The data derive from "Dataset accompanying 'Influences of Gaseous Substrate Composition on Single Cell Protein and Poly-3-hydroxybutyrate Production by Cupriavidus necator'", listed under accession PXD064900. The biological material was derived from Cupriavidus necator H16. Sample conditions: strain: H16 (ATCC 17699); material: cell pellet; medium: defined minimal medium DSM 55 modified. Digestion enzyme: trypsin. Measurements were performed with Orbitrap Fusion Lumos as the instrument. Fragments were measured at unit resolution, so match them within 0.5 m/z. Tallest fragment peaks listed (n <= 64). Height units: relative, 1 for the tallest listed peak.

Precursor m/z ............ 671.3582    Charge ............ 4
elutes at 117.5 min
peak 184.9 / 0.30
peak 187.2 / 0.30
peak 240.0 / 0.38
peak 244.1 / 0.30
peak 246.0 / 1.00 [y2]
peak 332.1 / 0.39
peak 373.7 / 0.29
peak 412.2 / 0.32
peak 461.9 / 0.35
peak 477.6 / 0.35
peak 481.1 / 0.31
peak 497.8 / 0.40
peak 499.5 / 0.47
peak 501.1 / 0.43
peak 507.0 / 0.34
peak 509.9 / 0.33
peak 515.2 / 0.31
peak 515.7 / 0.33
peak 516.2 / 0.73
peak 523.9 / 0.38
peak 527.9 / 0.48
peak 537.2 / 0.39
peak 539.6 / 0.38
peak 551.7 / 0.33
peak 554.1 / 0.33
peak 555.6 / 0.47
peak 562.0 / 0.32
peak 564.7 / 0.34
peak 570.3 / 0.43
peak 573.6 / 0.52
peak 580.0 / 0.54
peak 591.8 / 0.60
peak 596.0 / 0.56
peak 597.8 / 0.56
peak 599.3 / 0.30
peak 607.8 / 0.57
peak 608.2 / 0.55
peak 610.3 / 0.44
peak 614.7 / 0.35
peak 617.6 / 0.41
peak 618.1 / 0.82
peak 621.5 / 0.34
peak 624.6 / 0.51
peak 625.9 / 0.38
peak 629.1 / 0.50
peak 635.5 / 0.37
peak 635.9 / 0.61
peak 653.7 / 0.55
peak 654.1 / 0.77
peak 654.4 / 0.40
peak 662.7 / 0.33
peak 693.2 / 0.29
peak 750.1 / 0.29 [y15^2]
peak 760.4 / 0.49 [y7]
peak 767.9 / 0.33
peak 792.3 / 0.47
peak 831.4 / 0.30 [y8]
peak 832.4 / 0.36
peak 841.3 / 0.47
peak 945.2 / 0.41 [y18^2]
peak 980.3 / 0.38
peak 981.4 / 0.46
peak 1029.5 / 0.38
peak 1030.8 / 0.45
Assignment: LGPDGALVAFDKDPAAIAEAGTIKDAR (probable, 90%)
Chemical formula: C118H192N32O39 | Calculated monoisotopic mass: 2681.4024 Da | Mass error: +0.5 ppm | Share of listed intensity explained: 9% | Bonds covered: 5 of 26 | From protein: Ribosomal RNA small subunit methyltransferase H (rsmH, Q0K6L6) | Taxon: Cupriavidus necator | Neutral mass: 2681.404 Da